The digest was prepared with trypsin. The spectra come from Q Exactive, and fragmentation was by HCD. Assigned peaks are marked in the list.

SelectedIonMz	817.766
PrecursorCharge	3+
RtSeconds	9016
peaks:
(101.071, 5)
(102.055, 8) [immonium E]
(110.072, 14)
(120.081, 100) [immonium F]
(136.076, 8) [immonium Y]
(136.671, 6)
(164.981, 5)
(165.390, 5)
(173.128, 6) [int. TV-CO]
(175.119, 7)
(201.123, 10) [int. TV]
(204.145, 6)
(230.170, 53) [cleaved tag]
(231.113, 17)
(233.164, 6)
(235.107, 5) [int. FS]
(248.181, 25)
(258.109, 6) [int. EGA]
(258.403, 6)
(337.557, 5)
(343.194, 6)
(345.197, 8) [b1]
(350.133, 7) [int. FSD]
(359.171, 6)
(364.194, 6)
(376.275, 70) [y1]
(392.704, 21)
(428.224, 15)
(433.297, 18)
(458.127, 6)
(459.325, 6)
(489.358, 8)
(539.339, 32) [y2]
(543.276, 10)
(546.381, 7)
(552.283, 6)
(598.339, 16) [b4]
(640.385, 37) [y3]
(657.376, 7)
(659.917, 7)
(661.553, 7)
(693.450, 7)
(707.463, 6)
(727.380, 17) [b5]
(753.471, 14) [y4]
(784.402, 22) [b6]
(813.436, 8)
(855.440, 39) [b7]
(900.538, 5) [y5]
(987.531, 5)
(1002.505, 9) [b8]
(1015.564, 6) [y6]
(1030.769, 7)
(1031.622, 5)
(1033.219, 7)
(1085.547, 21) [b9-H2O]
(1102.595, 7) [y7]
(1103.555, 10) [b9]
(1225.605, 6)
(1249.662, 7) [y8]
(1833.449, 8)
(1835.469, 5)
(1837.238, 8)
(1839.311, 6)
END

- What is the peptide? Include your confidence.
  (tmt)-N(deam)GPVEGAFTVFSDFLTYK(tmt)
ID confidence: 0.99